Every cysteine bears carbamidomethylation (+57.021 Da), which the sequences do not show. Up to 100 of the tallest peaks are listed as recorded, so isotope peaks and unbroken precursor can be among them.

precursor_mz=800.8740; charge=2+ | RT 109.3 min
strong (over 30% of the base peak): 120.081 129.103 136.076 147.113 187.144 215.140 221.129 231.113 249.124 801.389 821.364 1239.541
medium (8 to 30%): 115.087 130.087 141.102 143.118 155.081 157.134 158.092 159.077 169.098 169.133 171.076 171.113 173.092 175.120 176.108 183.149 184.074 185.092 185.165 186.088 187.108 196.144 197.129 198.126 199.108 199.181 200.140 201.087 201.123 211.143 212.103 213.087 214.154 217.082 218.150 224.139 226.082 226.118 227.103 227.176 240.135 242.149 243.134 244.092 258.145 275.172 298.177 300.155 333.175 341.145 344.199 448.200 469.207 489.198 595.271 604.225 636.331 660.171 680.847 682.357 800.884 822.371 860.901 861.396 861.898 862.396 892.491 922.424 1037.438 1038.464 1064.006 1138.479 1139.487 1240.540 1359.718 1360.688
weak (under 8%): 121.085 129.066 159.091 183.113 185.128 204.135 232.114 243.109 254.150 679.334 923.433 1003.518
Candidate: FTITTDTPEFDDAK [firm]
Modifications: none
Elemental formula: C71H105N15O27
Calculated monoisotopic mass: 1599.7304 Da
Error: +1.9 ppm
Matched intensity: 42%
Backbone bonds with an ion: 11 of 13
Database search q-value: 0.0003
Protein: Probable histone-binding protein rba-1 (rba-1, P90917)
Protein positions: 78-91
Observed mass: 1599.733 Da
Residues the ladder does not order: F1-T2, P8-E9
Peak annotations: immonium F (120.081); b2-H2O (231.113); y1 (147.113); b2 (249.124); y7 (821.364); y1-H2O (129.103); a2 (221.129); y11 (1239.541); y1-NH3 (130.087); y8 (922.424); b3-H2O (344.199); y2-NH3 (201.123); y10 (1138.479); y7 iso1 (822.371); y9 (1037.438); y5 (595.271); y11 iso1 (1240.540); y4 (448.200); PEFD internal (489.198); y2 (218.150); y3 (333.175); PEFDD internal (604.225); y10 iso1 (1139.487); y2-H2O (200.140); immonium F iso1 (121.085); b6 (679.334); b2-H2O iso1 (232.114); y8 iso1 (923.433)

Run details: The study covers Caenorhabditis elegans and Homo sapiens. Digest: trypsin. Recorded with HCD fragmentation (instrument: Q Exactive HF).